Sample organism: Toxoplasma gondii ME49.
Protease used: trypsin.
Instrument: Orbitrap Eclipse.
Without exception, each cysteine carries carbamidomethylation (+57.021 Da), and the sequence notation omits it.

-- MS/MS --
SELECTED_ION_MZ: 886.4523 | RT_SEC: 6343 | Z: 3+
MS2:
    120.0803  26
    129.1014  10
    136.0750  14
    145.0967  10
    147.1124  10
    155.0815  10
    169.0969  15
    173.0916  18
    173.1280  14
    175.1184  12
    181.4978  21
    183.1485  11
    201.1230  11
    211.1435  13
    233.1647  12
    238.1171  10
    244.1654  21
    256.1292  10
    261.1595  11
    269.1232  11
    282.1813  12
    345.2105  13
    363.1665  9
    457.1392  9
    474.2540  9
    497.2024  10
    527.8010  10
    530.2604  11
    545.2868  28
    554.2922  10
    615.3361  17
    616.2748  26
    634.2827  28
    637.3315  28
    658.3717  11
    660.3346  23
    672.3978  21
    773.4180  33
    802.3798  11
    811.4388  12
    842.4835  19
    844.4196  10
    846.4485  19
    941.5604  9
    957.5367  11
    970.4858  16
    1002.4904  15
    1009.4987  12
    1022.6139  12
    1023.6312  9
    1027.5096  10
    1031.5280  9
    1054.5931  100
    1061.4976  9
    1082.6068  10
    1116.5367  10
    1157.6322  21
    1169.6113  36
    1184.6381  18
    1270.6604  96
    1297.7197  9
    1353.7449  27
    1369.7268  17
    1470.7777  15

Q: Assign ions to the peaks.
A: 147.1124 y1, 244.1654 y2, 345.2105 y3, 474.2540 y4, 660.3346 y5, 773.4180 y6, 957.5367 y8, 1054.5931 y9, 527.8010 y9^2+, 1169.6113 y10, 1270.6604 y11, 1369.7268 y12, 1470.7777 y13, 173.0916 b2, 634.2827 b7, 802.3798 b9, 1002.4904 b11, 1116.5367 b13, 129.1014 y1-H2O, 155.0815 b2-H2O, 616.2748 b7-H2O, 145.0967 a2, 169.0969 PA internal, 173.1280 SL-CO internal, 201.1230 SL internal, 238.1171 PAS-H2O internal, 256.1292 PAS internal, 282.1813 PAI internal, 530.2604 LWET internal, 120.0803 immonium F

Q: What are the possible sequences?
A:
1) TAAGEGFPASLGGATVTDPAILWETPK (prob. 99%)

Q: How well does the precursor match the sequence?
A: The mass error is -1.3 ppm, as the calculated m/z is 886.4534.

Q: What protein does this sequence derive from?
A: Glycosylphosphatidylinositol anchor attachment protein 1 (TGME49_319300, S8GHZ6), residues 633 to 659.